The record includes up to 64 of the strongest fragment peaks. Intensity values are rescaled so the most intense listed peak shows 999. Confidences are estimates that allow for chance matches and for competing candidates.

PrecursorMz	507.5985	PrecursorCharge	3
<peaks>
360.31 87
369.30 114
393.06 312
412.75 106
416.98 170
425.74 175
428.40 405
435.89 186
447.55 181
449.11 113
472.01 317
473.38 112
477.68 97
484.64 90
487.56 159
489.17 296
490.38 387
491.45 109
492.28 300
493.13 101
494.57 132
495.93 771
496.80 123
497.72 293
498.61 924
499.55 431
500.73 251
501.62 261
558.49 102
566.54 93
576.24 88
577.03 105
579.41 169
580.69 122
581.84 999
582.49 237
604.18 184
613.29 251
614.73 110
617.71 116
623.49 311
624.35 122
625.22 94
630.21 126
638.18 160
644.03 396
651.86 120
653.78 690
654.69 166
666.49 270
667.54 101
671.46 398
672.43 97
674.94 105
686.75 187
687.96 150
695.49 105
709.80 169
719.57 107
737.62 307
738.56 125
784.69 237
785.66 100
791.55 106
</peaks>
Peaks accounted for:
581.84: y11(2+)
498.61: b10-18(2+)
428.40: b8(2+)
671.46: b6
472.01: b9(2+)
393.06: b7(2+)
737.62: y7
666.49: y6
784.69: b7
579.41: y5
738.56: y7 isotope
617.71: y12(2+)
369.30: y7(2+)
614.73: b12(2+)
558.49: b5
667.54: y6 isotope
785.66: b7 isotope
672.43: b6 isotope
Assignment: WTAQALLASADVM[Oxidation]K (prob. 99%)
Modified residues: oxidation on M13; Formula: C67H109N17O21S; Share of listed intensity explained: 36%; Bonds covered: 8 of 13; Measured neutral mass: 1519.774 Da; Residues whose order the peaks leave open: W1-T2, Q4-A5, A10-V12, M13-K14

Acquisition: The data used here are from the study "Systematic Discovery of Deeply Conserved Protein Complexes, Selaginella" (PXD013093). Material from Selaginella moellendorffii was analysed. The sample: run type: fraction series; material: green tissue; extract: native protein extract, size exclusion chromatography; fraction: SEC fraction 06. Protein cleavage by trypsin. The spectra were recorded on Orbitrap Fusion Lumos. Fragments were measured at unit resolution, so match them within 0.5 m/z.